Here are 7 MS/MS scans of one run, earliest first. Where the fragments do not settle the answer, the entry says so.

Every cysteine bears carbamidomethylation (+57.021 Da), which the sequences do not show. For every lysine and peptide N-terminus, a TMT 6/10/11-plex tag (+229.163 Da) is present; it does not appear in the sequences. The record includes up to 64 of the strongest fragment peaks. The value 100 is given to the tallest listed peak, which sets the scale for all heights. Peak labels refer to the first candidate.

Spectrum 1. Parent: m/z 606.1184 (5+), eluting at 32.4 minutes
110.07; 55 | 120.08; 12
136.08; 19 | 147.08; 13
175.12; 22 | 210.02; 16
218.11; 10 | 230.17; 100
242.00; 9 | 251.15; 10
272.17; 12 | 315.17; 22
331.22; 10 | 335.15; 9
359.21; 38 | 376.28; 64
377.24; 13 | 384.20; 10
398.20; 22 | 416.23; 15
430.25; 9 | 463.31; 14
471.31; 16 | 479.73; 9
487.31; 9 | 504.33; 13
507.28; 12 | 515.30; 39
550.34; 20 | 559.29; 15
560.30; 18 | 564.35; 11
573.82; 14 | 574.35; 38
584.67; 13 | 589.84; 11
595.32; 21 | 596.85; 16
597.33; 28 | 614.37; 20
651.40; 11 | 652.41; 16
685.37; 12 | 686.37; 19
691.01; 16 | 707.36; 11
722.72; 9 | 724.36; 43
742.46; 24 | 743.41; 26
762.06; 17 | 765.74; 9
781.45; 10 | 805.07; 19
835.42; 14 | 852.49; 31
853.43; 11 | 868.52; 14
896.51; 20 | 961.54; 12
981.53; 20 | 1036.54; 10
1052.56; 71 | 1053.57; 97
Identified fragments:
m/z 110.07: immonium H
m/z 136.08: immonium Y
m/z 175.12: y(1)
m/z 230.17: whole tag
m/z 331.22: a(1)
m/z 359.21: b(1)
m/z 416.23: b(2)
m/z 487.31: a(3)
m/z 515.30: b(3)
m/z 595.32: y(5)
m/z 614.37: b(4)
m/z 722.72: b(15)(3+)
m/z 724.36: y(16)(3+)
m/z 743.41: b(5)
m/z 762.06: y(17)(3+)
m/z 765.74: b(16)(3+)
m/z 805.07: y(18)(3+)
Suggested sequence: EGVVEITGKHEERQDEHGYISR (90%)
Calculated monoisotopic mass: 3025.5623 Da; Precursor error: -2.2 ppm; Bond coverage: 10 of 21

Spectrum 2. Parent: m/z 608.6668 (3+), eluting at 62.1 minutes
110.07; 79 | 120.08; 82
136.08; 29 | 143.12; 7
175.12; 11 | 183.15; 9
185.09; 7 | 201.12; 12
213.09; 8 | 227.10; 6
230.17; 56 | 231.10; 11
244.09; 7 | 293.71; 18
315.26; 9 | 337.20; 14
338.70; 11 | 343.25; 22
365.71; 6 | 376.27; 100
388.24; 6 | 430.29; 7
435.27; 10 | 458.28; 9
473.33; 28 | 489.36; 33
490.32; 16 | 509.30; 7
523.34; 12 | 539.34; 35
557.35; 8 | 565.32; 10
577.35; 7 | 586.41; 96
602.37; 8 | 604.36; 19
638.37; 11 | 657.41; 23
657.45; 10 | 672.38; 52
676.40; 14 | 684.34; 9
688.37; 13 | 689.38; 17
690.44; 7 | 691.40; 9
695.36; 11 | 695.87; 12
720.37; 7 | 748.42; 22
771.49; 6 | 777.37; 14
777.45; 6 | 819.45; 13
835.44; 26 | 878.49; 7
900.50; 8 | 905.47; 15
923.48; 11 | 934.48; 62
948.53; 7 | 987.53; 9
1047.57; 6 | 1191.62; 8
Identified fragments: none made
Suggested sequence: no reliable match
Part of the spectrum fits: IFNSGADLSGITEENAPLK, charge 4, m/z 609.33; its peaks: y(1) 376.27, y(2) 489.36, b(2) 490.32, y(3) 586.41, b(3) 604.36, y(4) 657.45, b(4) 691.40, b(5) 748.42, y(5) 771.49, b(6) 819.45, b(7) 934.48, b(8) 1047.57, b(10) 1191.62

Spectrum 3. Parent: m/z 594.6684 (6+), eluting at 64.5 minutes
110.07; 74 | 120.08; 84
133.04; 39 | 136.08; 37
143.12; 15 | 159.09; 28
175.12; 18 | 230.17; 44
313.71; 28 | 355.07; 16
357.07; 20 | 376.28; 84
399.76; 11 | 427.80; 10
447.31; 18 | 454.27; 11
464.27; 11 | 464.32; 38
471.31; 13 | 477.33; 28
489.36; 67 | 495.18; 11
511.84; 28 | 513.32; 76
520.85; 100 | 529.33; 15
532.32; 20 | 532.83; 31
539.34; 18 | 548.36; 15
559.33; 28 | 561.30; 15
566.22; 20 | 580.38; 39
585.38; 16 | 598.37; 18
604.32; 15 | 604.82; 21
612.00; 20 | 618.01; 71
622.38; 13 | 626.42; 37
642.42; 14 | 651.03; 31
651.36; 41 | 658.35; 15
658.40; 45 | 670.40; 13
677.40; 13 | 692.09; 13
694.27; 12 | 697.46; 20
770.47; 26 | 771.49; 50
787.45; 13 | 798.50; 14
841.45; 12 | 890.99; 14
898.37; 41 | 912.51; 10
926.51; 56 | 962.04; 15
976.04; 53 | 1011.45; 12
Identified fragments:
m/z 110.07: immonium H
m/z 133.04: immonium C(cam)
m/z 136.08: immonium Y
m/z 159.09: immonium W
m/z 230.17: whole tag
m/z 313.71: y(3)(2+)
m/z 376.28: y(1)
m/z 399.76: y(5)(2+)
m/z 454.27: b(5)(2+)
m/z 489.36: y(2)
m/z 513.32: y(8)(2+)
m/z 529.33: b(2)
m/z 561.30: b(11)(3+)
m/z 598.37: y(10)(2+)
m/z 618.01: b(13)(3+)
m/z 626.42: y(3)
m/z 642.42: b(3)
m/z 651.03: b(14)(3+)
m/z 651.36: b(14)(3+) M+1
m/z 670.40: y(12)(2+)
m/z 697.46: y(4)
m/z 770.47: b(4)
m/z 798.50: y(5)
m/z 841.45: b(11)(2+)
m/z 890.99: b(12)(2+)
m/z 926.51: b(13)(2+)
m/z 976.04: b(14)(2+)
Suggested sequence: WLLQHTEYRPQVAVICGSGLGGLTAHLK (99%)
Calculated monoisotopic mass: 3561.9648 Da; Precursor error: +0.5 ppm; Bond coverage: 16 of 27

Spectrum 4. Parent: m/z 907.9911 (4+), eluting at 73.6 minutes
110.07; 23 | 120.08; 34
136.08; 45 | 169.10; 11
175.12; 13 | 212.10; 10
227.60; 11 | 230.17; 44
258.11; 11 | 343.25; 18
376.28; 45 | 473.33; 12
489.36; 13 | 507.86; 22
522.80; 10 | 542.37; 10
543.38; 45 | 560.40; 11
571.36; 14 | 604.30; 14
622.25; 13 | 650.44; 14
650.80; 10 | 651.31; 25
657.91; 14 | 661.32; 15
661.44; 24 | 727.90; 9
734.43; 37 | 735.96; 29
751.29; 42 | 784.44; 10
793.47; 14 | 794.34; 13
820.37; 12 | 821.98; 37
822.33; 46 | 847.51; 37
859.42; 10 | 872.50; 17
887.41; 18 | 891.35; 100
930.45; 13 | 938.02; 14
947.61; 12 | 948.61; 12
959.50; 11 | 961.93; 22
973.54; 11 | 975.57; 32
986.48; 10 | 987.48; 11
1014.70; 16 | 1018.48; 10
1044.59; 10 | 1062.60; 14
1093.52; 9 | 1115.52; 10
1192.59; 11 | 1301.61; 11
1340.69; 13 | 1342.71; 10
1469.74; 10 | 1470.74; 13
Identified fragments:
m/z 136.08: immonium Y
m/z 230.17: whole tag
m/z 343.25: b(1)
m/z 376.28: y(1)
m/z 507.86: y(5)(2+)
m/z 543.38: y(6)(2+)
m/z 571.36: b(3)
m/z 657.91: y(8)(2+)
m/z 734.43: b(4)
m/z 735.96: y(10)(2+)
m/z 793.47: y(11)(2+)
m/z 821.98: y(12)(2+)
m/z 847.51: b(5)
m/z 872.50: y(13)(2+)
m/z 938.02: y(14)(2+)
m/z 973.54: y(15)(2+)
m/z 975.57: b(6)
m/z 1014.70: y(5)
m/z 1044.59: b(7)-H2O
m/z 1062.60: b(7)
m/z 1340.69: b(9)
m/z 1469.74: b(10)
m/z 1470.74: b(10) M+1
Suggested sequence: IVEYLQSYDEITAMTGDGVNDAPALKK (98%)
Calculated monoisotopic mass: 3627.9315 Da; Precursor error: +1.1 ppm; Bond coverage: 18 of 26

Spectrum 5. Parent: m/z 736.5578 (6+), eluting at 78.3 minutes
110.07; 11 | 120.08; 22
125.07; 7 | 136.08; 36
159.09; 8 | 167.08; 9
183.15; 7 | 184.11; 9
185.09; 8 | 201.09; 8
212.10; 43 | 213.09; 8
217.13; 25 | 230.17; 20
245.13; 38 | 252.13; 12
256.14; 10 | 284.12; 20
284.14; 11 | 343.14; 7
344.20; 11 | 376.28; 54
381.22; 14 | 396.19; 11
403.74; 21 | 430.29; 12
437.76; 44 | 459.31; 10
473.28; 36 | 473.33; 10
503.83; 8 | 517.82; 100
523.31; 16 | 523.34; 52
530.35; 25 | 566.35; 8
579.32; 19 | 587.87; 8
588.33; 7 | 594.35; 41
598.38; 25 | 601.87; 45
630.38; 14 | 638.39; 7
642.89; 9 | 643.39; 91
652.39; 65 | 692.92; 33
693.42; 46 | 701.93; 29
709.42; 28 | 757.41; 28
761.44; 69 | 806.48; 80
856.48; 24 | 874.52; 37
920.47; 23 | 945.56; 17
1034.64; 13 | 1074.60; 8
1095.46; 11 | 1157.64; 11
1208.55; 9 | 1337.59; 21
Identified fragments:
m/z 110.07: immonium H
m/z 120.08: immonium F
m/z 136.08: immonium Y
m/z 159.09: immonium W
m/z 167.08: int. PS-H2O
m/z 184.11: int. NP-CO
m/z 185.09: int. PS
m/z 212.10: int. NP
m/z 217.13: int. PF-CO
m/z 230.17: whole tag
m/z 245.13: int. PF
m/z 256.14: int. PW-CO
m/z 284.14: int. PW
m/z 343.14: int. PNM
m/z 344.20: int. VPF
m/z 376.28: y(1)
m/z 396.19: int. PSPN
m/z 403.74: y(4)(2+)
m/z 517.82: b(5)(2+)
m/z 523.34: y(2)
m/z 566.35: b(6)(2+)
m/z 601.87: b(7)(2+)
m/z 643.39: b(8)-H2O(2+)
m/z 652.39: b(8)(2+)
m/z 692.92: b(9)-H2O(2+)
m/z 693.42: b(9)-NH3(2+)
m/z 701.93: b(9)(2+)
m/z 709.42: y(3)
m/z 806.48: y(4)
m/z 1034.64: b(5)
Suggested sequence: KIGYNPATVPFVPISGWHGDNMLEPSPNMPWFK (90%)
Calculated monoisotopic mass: 4413.3051 Da; Precursor error: -0.4 ppm; Bond coverage: 9 of 32
Probably mixed in: SIPAYLAETLYYAM[+15.9949]K, charge 3, m/z 736.74; its peaks: b(2) 430.29, y(2) 523.31, y(3) 594.35, b(4) 598.38, y(4) 757.41, b(5) 761.44, b(6) 874.52, y(5) 920.47, b(7) 945.56, b(8) 1074.60

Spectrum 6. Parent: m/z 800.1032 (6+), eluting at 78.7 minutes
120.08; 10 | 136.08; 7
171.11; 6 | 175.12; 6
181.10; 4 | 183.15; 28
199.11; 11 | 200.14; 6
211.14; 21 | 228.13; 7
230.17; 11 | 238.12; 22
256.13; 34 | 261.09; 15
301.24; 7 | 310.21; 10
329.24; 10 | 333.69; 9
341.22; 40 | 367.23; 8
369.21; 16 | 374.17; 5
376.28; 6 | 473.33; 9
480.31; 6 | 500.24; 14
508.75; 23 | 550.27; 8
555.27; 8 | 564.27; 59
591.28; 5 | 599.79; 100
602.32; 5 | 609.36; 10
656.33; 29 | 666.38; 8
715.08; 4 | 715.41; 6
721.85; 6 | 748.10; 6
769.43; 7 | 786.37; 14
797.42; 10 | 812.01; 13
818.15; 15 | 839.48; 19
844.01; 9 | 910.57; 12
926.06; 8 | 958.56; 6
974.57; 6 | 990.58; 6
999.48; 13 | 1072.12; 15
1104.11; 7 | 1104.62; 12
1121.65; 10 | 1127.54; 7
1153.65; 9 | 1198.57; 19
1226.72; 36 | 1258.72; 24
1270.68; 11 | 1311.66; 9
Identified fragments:
m/z 136.08: immonium Y
m/z 171.11: int. GI
m/z 175.12: y(1)
m/z 181.10: int. PT-H2O
m/z 183.15: int. LP-CO
m/z 199.11: int. PT
m/z 200.14: int. LN-CO
m/z 211.14: int. LP
m/z 228.13: int. LN
m/z 230.17: whole tag
m/z 238.12: int. PTG-H2O
m/z 256.13: int. PTG
m/z 261.09: int. ME
m/z 310.21: int. PIV
m/z 333.69: b(4)(2+)
m/z 341.22: int. LNL
m/z 367.23: b(1)
m/z 369.21: int. LPTG
m/z 374.17: int. IME
m/z 480.31: b(2)
m/z 500.24: b(7)(2+)
m/z 555.27: b(8)-H2O(2+)
m/z 564.27: b(8)(2+)
m/z 591.28: b(9)-NH3(2+)
m/z 599.79: b(9)(2+)
m/z 602.32: int. PIVYE
m/z 609.36: b(3)
m/z 656.33: b(10)(2+)
m/z 666.38: b(4)
m/z 721.85: b(11)(2+)
m/z 769.43: y(15)(3+)
m/z 786.37: b(12)(2+)
m/z 797.42: b(5)
m/z 812.01: y(10)-CH4SO(2+)
m/z 839.48: y(17)(3+)
m/z 844.01: y(10)(2+)
m/z 910.57: y(6)-CH4SO
m/z 974.57: y(6)
m/z 999.48: b(7)
m/z 1072.12: y(14)-CH4SO(2+)
m/z 1104.11: y(14)(2+)
m/z 1104.62: y(14)(2+) M+1
m/z 1121.65: y(15)-CH4SO(2+)
m/z 1127.54: b(8)
m/z 1153.65: y(15)(2+)
m/z 1198.57: b(9)
m/z 1226.72: y(17)-CH4SO(2+)
m/z 1258.72: y(17)(2+)
m/z 1311.66: b(10)
Suggested sequence: HLEGMSDQAIMELNLPTGIPIVYELDQNLKPTKPM[+15.9949]R (90%)
Calculated monoisotopic mass: 4794.5731 Da; Precursor error: +0.5 ppm; Bond coverage: 17 of 35

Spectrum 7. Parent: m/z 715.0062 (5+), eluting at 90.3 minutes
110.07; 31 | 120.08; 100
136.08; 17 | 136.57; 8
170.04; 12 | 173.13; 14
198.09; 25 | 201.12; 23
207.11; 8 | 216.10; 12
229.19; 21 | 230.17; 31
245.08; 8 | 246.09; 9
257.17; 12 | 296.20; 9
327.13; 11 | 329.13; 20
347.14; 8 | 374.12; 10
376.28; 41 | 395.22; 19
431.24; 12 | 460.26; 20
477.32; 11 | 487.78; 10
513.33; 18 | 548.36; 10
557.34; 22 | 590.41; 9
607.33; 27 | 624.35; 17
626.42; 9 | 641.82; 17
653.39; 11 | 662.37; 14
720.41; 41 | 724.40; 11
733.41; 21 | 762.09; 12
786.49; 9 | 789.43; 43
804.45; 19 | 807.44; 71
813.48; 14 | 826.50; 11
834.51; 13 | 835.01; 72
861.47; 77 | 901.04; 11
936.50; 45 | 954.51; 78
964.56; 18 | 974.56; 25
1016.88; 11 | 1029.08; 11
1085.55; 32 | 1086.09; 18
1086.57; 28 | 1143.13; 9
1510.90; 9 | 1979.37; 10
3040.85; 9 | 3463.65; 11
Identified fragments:
m/z 110.07: immonium H
m/z 120.08: immonium F
m/z 230.17: whole tag
m/z 257.17: y(2)(2+)
m/z 374.12: int. DEE
m/z 376.28: y(1)
m/z 513.33: y(2)
m/z 626.42: y(3)
m/z 662.37: b(4)
m/z 724.40: y(14)(3+)
m/z 733.41: b(5)
m/z 762.09: y(15)(3+)
m/z 786.49: y(9)(2+)
m/z 804.45: b(6)
m/z 826.50: y(10)-NH3(2+)
m/z 835.01: y(10)(2+)
m/z 861.47: b(7)
m/z 974.56: b(8)
m/z 1086.09: y(14)(2+)
Suggested sequence: MITSAAGIISLLDEEEPQLKEFALHK (90%)
Calculated monoisotopic mass: 3569.9987 Da; Precursor error: -1.2 ppm; Bond coverage: 12 of 25

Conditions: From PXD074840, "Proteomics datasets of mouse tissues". organism=Mus musculus. Sample details: strain: C57BL/6N; sex: male and female mixed in TMT set. Proteolysis: trypsin. The mass spectrometer used was Orbitrap Exploris 240, with HCD as the fragmentation method.